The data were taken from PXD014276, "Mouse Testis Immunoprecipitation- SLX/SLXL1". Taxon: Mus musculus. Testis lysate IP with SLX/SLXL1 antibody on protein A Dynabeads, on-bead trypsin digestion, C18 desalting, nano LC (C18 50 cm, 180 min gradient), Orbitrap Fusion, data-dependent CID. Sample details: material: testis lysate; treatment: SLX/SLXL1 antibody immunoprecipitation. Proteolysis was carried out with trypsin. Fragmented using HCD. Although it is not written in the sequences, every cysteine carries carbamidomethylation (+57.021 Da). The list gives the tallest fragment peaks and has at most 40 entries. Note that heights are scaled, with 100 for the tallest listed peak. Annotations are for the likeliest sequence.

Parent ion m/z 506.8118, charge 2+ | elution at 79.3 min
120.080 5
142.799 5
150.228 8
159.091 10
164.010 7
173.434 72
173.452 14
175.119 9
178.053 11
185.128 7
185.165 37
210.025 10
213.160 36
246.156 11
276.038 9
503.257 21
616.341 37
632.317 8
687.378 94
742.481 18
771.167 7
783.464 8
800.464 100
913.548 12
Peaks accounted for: y1 (175.12), y2 (246.16), y7 (687.38), y8 (800.46), y9 (913.55), b2 (213.16), a2 (185.17), LA internal (185.13)
Best hit: VLLELAGAAR
Match confidence: 0.99
Chemical formula: C45H81N13O13 | Bonds covered: 5 of 9 | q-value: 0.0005 | Taxon: Mus musculus | Neutral mass: 1011.609 Da | Stretches of unproven order: E4-A8